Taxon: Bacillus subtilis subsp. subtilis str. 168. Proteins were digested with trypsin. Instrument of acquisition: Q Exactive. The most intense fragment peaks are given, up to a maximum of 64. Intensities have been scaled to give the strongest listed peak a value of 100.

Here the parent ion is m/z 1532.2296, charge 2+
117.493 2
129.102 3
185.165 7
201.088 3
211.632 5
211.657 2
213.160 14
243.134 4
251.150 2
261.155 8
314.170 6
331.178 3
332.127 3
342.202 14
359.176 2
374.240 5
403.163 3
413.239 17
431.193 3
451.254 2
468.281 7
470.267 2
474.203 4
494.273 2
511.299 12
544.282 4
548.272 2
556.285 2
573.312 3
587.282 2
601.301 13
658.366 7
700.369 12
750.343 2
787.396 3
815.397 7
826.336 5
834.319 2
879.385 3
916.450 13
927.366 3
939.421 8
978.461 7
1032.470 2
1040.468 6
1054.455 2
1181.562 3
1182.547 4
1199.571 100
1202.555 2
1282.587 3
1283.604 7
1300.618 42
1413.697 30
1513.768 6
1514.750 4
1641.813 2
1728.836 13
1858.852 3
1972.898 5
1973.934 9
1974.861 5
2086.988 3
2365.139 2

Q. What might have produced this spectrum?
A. VLEAMGVDYIDESEVLTPADEEFHLNK
Conf.: 0.99

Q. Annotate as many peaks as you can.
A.
129.102  y1-H2O
185.165  a2
201.088  internal EA
213.160  b2
243.134  internal LE
251.150  internal HL
261.155  y2
314.170  internal LEA
332.127  internal EAM
342.202  b3
359.176  internal AMGV
374.240  y3
403.163  internal MGVD
413.239  b4
494.273  y4-NH3
511.299  y4
544.282  b5
601.301  b6
658.366  y5
700.369  b7
787.396  a8
815.397  b8
916.450  y7
978.461  b9
1181.562  y10-H2O
1182.547  y20++
1199.571  y10
1300.618  y11
1413.697  y12
1641.813  y14
1728.836  y15
1972.898  y17